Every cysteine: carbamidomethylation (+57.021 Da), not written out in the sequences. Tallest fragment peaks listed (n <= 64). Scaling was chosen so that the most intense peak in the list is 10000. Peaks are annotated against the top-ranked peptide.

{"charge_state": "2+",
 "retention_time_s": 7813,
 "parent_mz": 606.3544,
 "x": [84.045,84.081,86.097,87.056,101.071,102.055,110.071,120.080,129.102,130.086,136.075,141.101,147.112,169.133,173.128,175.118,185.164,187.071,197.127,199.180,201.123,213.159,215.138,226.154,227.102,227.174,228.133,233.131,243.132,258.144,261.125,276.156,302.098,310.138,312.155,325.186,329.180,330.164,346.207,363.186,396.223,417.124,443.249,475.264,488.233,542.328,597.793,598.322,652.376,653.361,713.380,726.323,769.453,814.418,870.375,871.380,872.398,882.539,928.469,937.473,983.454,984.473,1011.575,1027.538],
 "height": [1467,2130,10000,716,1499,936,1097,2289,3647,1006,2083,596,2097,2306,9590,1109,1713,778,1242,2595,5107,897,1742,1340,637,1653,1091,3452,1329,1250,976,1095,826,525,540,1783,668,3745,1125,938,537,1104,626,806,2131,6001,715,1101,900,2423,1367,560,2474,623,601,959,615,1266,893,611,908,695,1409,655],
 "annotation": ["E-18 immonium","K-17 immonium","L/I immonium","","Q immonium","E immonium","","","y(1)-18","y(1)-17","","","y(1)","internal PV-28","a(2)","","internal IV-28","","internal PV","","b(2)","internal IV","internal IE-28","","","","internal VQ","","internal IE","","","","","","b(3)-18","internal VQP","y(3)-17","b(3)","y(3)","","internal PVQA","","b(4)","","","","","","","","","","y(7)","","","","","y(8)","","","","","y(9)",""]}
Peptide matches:
1. SIEIVQPVQAK | 99%
Chemical formula: C54H94N14O17; Calculated mass: 1210.6921 Da; Intensity explained: 57%; Bond coverage: 5 of 10; Protein: Titin isoform X1 (ttn.2, A0AC58GHF7); Protein's organism: Danio rerio; Neutral mass: 1210.694 Da
Apparently also in the isolation window: M(+15.99)LDADDIVNTPKPDEK (3+), giving 261.125 (b(2)) | 276.156 (y(2)) | 488.233 (y(4)) | 713.380 (y(6)) | 928.469 (y(8)) | 1027.538 (y(9))

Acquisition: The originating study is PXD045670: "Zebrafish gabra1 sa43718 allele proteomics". organism=Danio rerio. The sample: material: whole brain homogenate. The protein sample was treated with trypsin for digestion. Data were collected on Q Exactive.